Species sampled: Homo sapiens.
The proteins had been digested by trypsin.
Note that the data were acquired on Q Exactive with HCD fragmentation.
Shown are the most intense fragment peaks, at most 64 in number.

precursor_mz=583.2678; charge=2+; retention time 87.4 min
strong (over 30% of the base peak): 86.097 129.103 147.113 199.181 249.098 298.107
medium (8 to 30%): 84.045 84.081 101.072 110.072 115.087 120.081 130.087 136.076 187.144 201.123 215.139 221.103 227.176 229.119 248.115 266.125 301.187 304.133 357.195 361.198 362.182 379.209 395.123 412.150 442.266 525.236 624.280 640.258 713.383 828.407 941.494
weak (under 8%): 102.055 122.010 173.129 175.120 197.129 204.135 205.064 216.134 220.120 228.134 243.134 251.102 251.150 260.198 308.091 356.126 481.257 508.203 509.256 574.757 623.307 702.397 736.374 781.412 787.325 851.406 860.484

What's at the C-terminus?
Lysine, symbol K.

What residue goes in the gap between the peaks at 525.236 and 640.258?
The match is aspartate (D): gap 115.022, residue mass 115.027.

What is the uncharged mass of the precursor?
Subtract 1.00728 from the m/z and multiply the result by 2: 1164.521 Da.

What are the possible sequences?
QHLFDLNC[Trioxidation]K (probable, 90%)

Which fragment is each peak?
84.045 is Imm-Q-NH3; 84.081 is Imm-K-NH3; 86.097 is Imm-L/I; 101.072 is a1; 110.072 is Imm-H; 120.081 is Imm-F; 129.103 is y1-H2O; 130.087 is y1-NH3; 147.113 is y1; 201.123 is internal DL-CO; 228.134 is internal LN; 229.119 is internal DL; 248.115 is b2-H2O; 249.098 is b2-NH3; 251.150 is internal HL; 266.125 is b2; 298.107 is y2; 361.198 is b3-H2O; 362.182 is b3-NH3; 379.209 is b3; 395.123 is y3-NH3; 412.150 is y3; 508.203 is y4-NH3; 509.256 is b4-NH3; 525.236 is y4; 574.757 is prec-NH3(2+); 624.280 is b5-NH3; 640.258 is y5; 736.374 is b6-H2O; 787.325 is y6; 851.406 is b7-NH3

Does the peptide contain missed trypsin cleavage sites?
None present.

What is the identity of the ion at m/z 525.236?
At m/z 525.236: y4, corresponding to the last 4 residues (LNCK), charge 1+.